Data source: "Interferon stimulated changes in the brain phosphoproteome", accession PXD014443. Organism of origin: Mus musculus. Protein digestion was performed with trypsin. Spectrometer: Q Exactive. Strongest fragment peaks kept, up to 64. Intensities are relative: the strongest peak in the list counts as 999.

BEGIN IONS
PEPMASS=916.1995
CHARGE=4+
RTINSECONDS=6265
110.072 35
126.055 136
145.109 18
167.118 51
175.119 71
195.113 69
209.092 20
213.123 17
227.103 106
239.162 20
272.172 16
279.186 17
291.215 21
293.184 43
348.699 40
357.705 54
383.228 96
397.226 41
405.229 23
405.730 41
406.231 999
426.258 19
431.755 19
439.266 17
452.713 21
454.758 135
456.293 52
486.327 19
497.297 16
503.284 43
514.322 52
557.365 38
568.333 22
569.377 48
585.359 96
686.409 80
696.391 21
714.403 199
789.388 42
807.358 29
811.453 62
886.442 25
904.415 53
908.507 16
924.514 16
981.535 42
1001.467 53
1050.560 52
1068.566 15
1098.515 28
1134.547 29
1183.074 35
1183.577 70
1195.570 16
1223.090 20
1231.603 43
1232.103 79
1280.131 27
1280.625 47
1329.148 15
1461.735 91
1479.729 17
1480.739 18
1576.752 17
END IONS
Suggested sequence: [iTRAQ4plex]-RAAAAEPPPPPPPPPREDDPAQDS[Phospho]GPEELPLAR
Assignment confidence: almost certain, 99%
Molecular formula: C154[13C]3H246N44[15N]O54P
Monoisotopic mass: 3660.7695 Da
Share of listed intensity explained: 80%
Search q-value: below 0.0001
From protein: Retinoblastoma-associated protein (Rb1, P13405)
Residues: 8-40
Protein's organism: Mus musculus
Order taken from the database: R1-A4, P10-S24, P26-E28, P30-A32
Annotated peaks: 175.12 -> y1, 456.29 -> y4, 569.38 -> y5, 924.51 -> y8, 981.54 -> y9, 514.32 -> b4, 585.36 -> b5, 293.18 -> b5++, 714.40 -> b6, 357.71 -> b6++, 811.45 -> b7, 406.23 -> b7++, 908.51 -> b8, 454.76 -> b8++, 503.28 -> b9++, 439.27 -> y4-NH3, 405.23 -> y7-H2O++, 1050.56 -> y10-H3PO4, 1461.74 -> y14-H3PO4, 1576.75 -> y15-H3PO4, 1134.55 -> y21-H3PO4++, 1183.07 -> y22-H3PO4++, 1231.60 -> y23-H3PO4++, 1280.13 -> y24-H3PO4++, 426.26 -> b3-NH3, 497.30 -> b4-NH3, 568.33 -> b5-NH3, 696.39 -> b6-H2O, 348.70 -> b6-H2O++, 397.23 -> b7-H2O++, 486.33 -> a4, 557.37 -> a5, 686.41 -> a6, 167.12 -> internal-PP-CO, 195.11 -> internal-PP, 209.09 -> internal-EP-H2O, 227.10 -> internal-EP, 145.11 -> intact tag, 1183.58 -> y22-H3PO4++ isotope, 1232.10 -> y23-H3PO4++ isotope, 1280.63 -> y24-H3PO4++ isotope